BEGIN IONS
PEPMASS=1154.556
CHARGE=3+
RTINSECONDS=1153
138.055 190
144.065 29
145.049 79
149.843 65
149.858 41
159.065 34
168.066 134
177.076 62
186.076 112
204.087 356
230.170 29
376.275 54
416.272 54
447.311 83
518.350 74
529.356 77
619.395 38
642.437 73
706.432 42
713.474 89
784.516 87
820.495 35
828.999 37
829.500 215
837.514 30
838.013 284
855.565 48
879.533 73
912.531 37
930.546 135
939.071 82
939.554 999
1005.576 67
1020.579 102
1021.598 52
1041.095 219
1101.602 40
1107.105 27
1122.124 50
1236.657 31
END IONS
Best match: [TMT6plex]-SVIIAAAN[Glycan:HexNAc4Hex6]STAAK[TMT6plex] with an M+2 precursor (prob. 0.90)
Mods: a TMT 6/10/11-plex tag on the N-terminus, an N-glycan of composition HexNAc4Hex6 on N8 and a TMT 6/10/11-plex tag on K13 | Chemical formula: C136[13C]8H245N21[15N]2O72 | Backbone bonds with an ion: 11 of 12 | Residues whose order the peaks leave open: S1-V2
Marked peaks: 138.06 [ox HexNAc fragment]; 144.07 [ox HexNAc fragment]; 168.07 [ox HexNAc-2H2O]; 186.08 [ox HexNAc-H2O]; 204.09 [ox HexNAc]; 230.17 [tag ion]; 376.28 [y1+]; 416.27 [b2+]; 447.31 [y2+]; 518.35 [y3+]; 529.36 [b3+]; 619.40 [y4+]; 642.44 [b4+]; 706.43 [y5+]; 713.47 [b5+]; 784.52 [b6+]; 838.01 [Y0++]; 855.57 [b7+]; 939.55 [Y1++]; 1041.10 [Y2++]; 1122.12 [Y3++]

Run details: Taxonomy: Chlamydomonas reinhardtii. Sample conditions: material: extracellular vesicles from culture medium. Digestion enzyme: trypsin. Run on Orbitrap Fusion, fragmented with HCD.